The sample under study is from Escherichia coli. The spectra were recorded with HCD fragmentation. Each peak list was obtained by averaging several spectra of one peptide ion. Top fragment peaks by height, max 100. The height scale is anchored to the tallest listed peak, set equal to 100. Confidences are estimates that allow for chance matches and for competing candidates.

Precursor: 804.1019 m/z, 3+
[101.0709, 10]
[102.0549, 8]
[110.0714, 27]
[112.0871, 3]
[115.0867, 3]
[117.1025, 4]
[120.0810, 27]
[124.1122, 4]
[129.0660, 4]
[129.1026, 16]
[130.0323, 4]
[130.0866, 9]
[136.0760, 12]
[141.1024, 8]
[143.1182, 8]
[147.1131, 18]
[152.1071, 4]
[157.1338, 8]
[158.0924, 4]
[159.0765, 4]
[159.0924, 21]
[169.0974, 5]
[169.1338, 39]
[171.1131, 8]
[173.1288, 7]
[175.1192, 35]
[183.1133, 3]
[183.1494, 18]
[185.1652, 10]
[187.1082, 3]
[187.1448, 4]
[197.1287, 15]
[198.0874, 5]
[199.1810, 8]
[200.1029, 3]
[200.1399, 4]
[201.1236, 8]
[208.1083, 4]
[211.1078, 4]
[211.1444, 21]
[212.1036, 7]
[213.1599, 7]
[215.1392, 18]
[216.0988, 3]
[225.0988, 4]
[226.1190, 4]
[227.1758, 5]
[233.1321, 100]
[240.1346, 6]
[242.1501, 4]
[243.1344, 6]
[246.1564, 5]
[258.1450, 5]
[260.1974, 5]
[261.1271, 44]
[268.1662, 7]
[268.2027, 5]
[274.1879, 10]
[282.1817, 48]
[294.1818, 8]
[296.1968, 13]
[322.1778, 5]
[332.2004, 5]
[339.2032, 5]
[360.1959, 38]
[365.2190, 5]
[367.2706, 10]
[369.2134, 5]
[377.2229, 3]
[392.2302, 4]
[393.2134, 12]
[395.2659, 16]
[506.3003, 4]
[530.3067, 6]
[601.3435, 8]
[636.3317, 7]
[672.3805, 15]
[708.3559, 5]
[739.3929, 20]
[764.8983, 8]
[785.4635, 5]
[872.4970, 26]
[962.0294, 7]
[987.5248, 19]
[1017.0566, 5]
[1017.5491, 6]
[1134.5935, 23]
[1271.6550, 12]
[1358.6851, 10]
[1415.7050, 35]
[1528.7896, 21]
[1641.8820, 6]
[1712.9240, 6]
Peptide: M(+15.99)IVQPLAIIGSHFDSIAAGNLAR [99%]
Monoisotopic mass: 2409.2839 Da
Intensity explained: 70%
Source protein: Methyl-accepting chemotaxis protein IV (tap, P07018)
Residues: 213-235
Protein's organism: Escherichia coli
Residues whose order the peaks leave open: M1-I2, P5-L6, G19-L21
Peak annotations:
imm Q	101.0709
imm H	110.0714
imm R-NH3	112.0871
imm F	120.0810
int. AG	129.0660
int. IG-CO	143.1182
y1-NH3	158.0924
int. IG	171.1131
int. SI-CO	173.1288
y1	175.1192
int. SI-H2O	183.1133
int. PL-CO	183.1494
int. IV-CO	185.1652
b2-CH4SO	197.1287
int. II-CO	199.1810
int. AAG	200.1029
int. SI	201.1236
int. PL	211.1444
int. IV	213.1599
int. SH	225.0988
int. QP	226.1190
int. II	227.1758
a2	233.1321
int. IGS-H2O	240.1346
y2	246.1564
int. IGS	258.1450
b2	261.1271
int. PLA	282.1817
b3-CH4SO	296.1968
a3	332.2004
int. QPL	339.2032
b3	360.1959
int. PLAI	395.2659
y5	530.3067
y6	601.3435
y12 2+	636.3317
y7	672.3805
y14 2+	708.3559
y15 2+	764.8983
y8	785.4635
y9	872.4970
y19 2+	962.0294
y10	987.5248
y20-H2O 2+	1017.0566
y20-H2O 2+ isotope	1017.5491
y11	1134.5935
y12	1271.6550
y13	1358.6851
y14	1415.7050
y15	1528.7896
y16	1641.8820
y17	1712.9240